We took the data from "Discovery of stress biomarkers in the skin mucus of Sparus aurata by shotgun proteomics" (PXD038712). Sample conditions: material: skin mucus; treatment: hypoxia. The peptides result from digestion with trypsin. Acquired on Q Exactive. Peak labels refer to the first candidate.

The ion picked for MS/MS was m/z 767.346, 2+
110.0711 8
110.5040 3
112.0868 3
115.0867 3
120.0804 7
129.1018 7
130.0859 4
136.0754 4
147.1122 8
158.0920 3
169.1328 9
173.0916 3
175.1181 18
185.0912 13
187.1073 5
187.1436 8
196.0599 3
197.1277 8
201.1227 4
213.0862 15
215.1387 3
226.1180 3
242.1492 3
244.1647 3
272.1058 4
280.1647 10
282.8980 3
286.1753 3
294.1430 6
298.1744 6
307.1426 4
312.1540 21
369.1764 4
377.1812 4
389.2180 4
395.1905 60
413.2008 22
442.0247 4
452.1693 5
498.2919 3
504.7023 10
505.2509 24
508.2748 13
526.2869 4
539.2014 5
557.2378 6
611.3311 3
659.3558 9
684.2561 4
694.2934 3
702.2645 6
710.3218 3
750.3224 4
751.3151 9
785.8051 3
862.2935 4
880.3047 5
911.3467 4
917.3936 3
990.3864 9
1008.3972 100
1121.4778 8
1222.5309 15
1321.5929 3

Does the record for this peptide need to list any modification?
Yes, the peptide is modified: carbamidomethylation on C7 and carbamidomethylation on C12.

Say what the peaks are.
147.1122 is y1, 307.1426 is y2, 557.2378 is y4, 694.2934 is y5, 751.3151 is y6, 911.3467 is y7, 1008.3972 is y8, 504.7023 is y8++, 1121.4778 is y9, 1222.5309 is y10, 1321.5929 is y11, 213.0862 is b2, 312.1540 is b3, 413.2008 is b4, 526.2869 is b5, 129.1018 is y1-H2O, 130.0859 is y1-NH3, 990.3864 is y8-H2O, 294.1430 is b3-H2O, 395.1905 is b4-H2O, 508.2748 is b5-H2O, 185.0912 is a2, 498.2919 is a5, 169.1328 is int PV-CO, 187.1436 is int TI-CO, 197.1277 is int PV, 201.1227 is int VT, 215.1387 is int TI, 280.1647 is int PVT-H2O, 298.1744 is int PVT, 452.1693 is int PC[Carbamidomethyl]GH, 539.2014 is int PC[Carbamidomethyl]GHS, 702.2645 is int PC[Carbamidomethyl]GHSY, 110.0711 is Imm-H, 136.0754 is Imm-Y

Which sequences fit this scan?
DPVTIPC[Carbamidomethyl]GHSYC[Carbamidomethyl]K (confidence 99%)

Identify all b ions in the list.
b2, b3, b4 and b5.

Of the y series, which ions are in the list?
y1, y2, y4, y5, y6, y7, y8, y9, y10 and y11.

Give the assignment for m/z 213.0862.
For m/z 213.0862, the assignment is b2: the first 2 residues (DP), charge 1+.

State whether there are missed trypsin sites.
Missed sites: 0.